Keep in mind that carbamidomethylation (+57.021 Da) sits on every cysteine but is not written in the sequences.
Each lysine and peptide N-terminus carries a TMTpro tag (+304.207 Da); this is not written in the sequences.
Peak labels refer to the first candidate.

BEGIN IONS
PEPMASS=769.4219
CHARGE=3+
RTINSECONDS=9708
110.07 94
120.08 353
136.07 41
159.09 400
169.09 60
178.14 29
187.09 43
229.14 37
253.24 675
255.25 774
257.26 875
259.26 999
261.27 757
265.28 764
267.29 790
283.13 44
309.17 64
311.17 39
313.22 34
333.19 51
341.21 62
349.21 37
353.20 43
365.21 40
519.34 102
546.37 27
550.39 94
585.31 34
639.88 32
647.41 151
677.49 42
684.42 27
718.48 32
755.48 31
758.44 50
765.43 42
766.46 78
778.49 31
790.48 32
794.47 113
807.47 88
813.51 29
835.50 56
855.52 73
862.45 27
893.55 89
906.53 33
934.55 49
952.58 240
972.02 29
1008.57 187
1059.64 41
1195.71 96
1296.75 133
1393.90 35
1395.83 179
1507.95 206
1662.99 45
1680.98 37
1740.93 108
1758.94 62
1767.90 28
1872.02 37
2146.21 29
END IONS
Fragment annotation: y(2) 550.39; y(5) 855.52; y(6) 952.58; b(2) 519.34; b(3) 647.41; b(4) 794.47; b(5) 893.55; b(6) 1008.57; imm(F) 120.08; imm(W) 159.09
Match: TIQFVDWCPTGFKV
Reliability: good, 90%
Next best: none
Mass error: +0.5 ppm
Matched intensity: 18%
Peptide ends: one end was not made by the enzyme

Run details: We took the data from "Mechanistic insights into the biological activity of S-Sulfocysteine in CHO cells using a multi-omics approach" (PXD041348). The sample material stems from Cricetulus griseus. Experimental condition: run type: fraction series; strain: CHO-K1 GS; material: cells; extract: tryptic peptides, high pH reversed-phase fraction; fraction: fraction 4. Peptides were generated by digestion with trypsin. The instrument used was timsTOF Pro.